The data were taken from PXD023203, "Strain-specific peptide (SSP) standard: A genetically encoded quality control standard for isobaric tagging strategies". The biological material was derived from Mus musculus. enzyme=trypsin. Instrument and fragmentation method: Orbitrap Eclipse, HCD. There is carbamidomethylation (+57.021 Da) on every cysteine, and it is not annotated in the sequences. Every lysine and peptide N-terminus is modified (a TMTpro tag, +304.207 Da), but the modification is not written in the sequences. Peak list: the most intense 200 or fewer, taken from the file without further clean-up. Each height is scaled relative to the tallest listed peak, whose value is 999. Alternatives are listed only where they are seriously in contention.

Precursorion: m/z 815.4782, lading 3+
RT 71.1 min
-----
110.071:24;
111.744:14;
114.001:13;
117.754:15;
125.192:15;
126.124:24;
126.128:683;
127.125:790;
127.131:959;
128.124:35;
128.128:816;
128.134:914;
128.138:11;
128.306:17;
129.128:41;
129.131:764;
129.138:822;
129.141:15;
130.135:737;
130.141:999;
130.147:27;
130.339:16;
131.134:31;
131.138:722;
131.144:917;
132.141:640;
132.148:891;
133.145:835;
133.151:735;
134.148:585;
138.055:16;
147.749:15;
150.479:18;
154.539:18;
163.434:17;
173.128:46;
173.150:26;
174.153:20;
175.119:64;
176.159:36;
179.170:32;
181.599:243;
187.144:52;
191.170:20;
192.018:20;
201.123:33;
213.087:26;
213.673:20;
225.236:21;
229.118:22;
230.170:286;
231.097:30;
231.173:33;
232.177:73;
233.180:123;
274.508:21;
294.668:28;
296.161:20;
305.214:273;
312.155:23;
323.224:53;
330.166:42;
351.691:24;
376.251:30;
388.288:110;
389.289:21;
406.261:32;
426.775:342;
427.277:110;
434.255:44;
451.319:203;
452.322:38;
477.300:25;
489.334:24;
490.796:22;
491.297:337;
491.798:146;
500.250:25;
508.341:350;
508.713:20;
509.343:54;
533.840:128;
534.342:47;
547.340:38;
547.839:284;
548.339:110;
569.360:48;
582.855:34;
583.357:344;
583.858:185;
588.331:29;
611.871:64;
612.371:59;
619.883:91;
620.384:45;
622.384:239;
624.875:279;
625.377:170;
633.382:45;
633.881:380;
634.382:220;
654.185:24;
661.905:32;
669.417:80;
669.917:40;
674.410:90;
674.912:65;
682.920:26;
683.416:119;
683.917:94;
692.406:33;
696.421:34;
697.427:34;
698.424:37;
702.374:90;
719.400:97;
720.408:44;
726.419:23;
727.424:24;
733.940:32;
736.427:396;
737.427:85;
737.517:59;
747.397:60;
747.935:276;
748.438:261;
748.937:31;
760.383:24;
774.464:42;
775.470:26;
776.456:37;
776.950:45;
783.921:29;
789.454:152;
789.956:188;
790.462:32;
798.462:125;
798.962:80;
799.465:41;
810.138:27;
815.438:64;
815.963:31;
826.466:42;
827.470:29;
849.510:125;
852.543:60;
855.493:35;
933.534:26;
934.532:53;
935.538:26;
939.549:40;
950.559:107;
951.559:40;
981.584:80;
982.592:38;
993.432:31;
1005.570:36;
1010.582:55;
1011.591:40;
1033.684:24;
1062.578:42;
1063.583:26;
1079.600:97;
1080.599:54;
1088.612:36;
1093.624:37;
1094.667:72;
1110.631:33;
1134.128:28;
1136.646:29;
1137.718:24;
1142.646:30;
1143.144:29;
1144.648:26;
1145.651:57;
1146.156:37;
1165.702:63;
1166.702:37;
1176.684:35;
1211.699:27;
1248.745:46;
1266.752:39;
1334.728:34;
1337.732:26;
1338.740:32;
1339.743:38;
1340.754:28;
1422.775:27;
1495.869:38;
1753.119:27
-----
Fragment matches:
126.124 reporter
126.128 reporter
127.125 reporter
127.131 reporter
128.124 reporter
128.128 reporter
128.134 reporter
128.138 reporter
129.128 reporter
129.131 reporter
129.138 reporter
129.141 reporter
130.135 reporter
130.141 reporter
130.147 reporter
131.134 reporter
131.138 reporter
131.144 reporter
132.141 reporter
132.148 reporter
133.145 reporter
133.151 reporter
134.148 reporter
173.128 internal TV-CO
201.123 internal TV
213.087 internal ET-H2O
229.118 internal VE
231.097 internal ET
305.214 intact tag
312.155 internal TVE-H2O
330.166 internal TVE
426.775 b2++
427.277 b2++ iso1
451.319 y1+
452.322 y1+ iso1
491.297 b3++
491.798 b3++ iso1
508.341 y2+
509.343 y2+ iso1
547.839 b4++
548.339 b4++ iso1
583.357 b5++
583.858 b5++ iso1
622.384 y3+
624.875 b6-H2O++
625.377 b6-H2O++ iso1
633.881 b6++
634.382 b6++ iso1
674.410 b7-H2O++
674.912 b7-H2O++ iso1
683.416 b7++
683.917 b7++ iso1
719.400 y4-NH3+
720.408 y4-NH3+ iso1
736.427 y4+
737.427 y4+ iso1
737.517 b1+
747.935 b8++
748.438 b8++ iso1
748.937 b8++ iso2
789.454 b9-H2O++
789.956 b9-H2O++ iso1
790.462 b9-H2O++ iso2
798.462 b9++
798.962 b9++ iso1
799.465 b9++ iso2
849.510 y5+
852.543 b2+
933.534 y6-NH3+
950.559 y6+
951.559 y6+ iso1
981.584 b3+
982.592 b3+ iso1
1062.578 y7-NH3+
1063.583 y7-NH3+ iso1
1079.600 y7+
1080.599 y7+ iso1
1094.667 b4+
1137.718 a5+
1165.702 b5+
1166.702 b5+ iso1
1248.745 b6-H2O+
1266.752 b6+
Proposed sequence: KDEIATVETINNGK
Estimated confidence: 99%
Not ruled out: none
Precursor error: +1.0 ppm
Bond coverage: 13 of 13
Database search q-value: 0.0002
Protein: 4-trimethylaminobutyraldehyde dehydrogenase (Aldh9a1, Q9JLJ2)
Protein's organism: Mus musculus
Neutral mass: 2443.413 Da